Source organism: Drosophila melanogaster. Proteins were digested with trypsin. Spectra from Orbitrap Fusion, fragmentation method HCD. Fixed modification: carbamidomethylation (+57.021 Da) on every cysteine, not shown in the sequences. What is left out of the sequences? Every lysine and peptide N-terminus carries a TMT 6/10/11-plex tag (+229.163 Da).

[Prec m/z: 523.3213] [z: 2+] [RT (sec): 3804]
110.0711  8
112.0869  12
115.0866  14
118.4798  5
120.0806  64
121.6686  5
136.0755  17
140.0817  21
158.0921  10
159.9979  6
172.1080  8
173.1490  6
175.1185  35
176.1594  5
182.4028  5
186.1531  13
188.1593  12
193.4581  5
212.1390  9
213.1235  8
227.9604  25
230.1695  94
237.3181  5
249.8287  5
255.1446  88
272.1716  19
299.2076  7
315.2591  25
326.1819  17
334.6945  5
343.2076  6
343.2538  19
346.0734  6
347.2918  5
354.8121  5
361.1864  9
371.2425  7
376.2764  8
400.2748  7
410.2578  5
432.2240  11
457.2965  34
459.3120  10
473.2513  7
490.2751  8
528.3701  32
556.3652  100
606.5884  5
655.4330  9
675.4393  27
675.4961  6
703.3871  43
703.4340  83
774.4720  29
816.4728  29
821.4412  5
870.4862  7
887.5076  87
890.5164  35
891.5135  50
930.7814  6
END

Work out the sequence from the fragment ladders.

A precursor at m/z 523.3213 with charge 2+ means a neutral mass of 1044.628 Da.

The y series is read from the C-terminus and starts from water plus a proton (19.018):
y1 175.1185: +156.1007 = R
y2 272.1716: +97.0531 = P
y3 343.2076: +71.0360 = A
y4 490.2751: +147.0675 = F
y? 703.3871: +213.1120 = possibly G + R, or N + V
From the last y ion to the intact peptide (MH+): 342.25 = L/I with the terminal +229.16

From a start of one proton (1.007), the b ions read from the N-terminal end:
b1 343.2538: +342.2465 = L/I with the terminal +229.16
b2 400.2748: +57.0210 = G
b3 457.2965: +57.0217 = G
b4 556.3652: +99.0687 = V
b5 703.4340: +147.0688 = F
b6 774.4720: +71.0380 = A
Subtracting water and the last b ion from MH+: 253.15 = possibly P + R

With a calculated mass of 1044.628 Da, LGGVFAPR is the matched peptide. The steps do not tell L from I, so the letters chosen there are not shown by the ladders.

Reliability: very strong, 99%
Peaks accounted for: 175.1185 [y1], 272.1716 [y2], 343.2076 [y3], 490.2751 [y4], 703.3871 [y7], 343.2538 [b1], 400.2748 [b2], 457.2965 [b3], 556.3652 [b4], 703.4340 [b5], 774.4720 [b6], 158.0921 [y1-NH3], 255.1446 [y2-NH3], 326.1819 [y3-NH3], 473.2513 [y4-NH3], 315.2591 [a1], 528.3701 [a4], 675.4393 [a5], 361.1864 [internal-GGVF], 112.0869 [immonium R-NH3], 120.0806 [immonium F], 230.1695 [tag ion]